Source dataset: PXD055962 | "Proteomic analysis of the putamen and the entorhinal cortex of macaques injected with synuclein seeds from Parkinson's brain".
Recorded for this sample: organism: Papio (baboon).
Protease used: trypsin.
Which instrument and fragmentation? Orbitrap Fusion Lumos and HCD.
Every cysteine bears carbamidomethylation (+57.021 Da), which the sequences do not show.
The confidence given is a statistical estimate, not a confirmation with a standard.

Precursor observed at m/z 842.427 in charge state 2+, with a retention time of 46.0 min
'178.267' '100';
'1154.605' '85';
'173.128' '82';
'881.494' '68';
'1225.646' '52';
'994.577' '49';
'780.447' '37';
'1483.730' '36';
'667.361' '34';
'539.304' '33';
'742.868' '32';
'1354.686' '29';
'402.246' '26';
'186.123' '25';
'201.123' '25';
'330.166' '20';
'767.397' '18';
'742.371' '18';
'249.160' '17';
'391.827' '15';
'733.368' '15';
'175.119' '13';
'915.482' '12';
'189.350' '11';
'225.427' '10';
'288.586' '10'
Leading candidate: SIEEACLTLQHLNR
Confidence: 99%
Theoretical neutral mass: 1682.8410 Da; Backbone bonds with an ion: 11 of 13; Source protein: Microtubule associated protein 1A (MAP1A, A0A096NSP2); Protein positions: 155-168; Residues whose order the peaks leave open: S1-I2, L12-N13
Peak assignments:
ion	m/z
y1+	175.119
y3+	402.246
y4+	539.304
y5+	667.361
y6+	780.447
y7+	881.494
y8+	994.577
y9+	1154.605
y10+	1225.646
y11+	1354.686
y12+	1483.730
y12++	742.371
b2+	201.123
b3+	330.166
y12-H2O++	733.368
a2+	173.128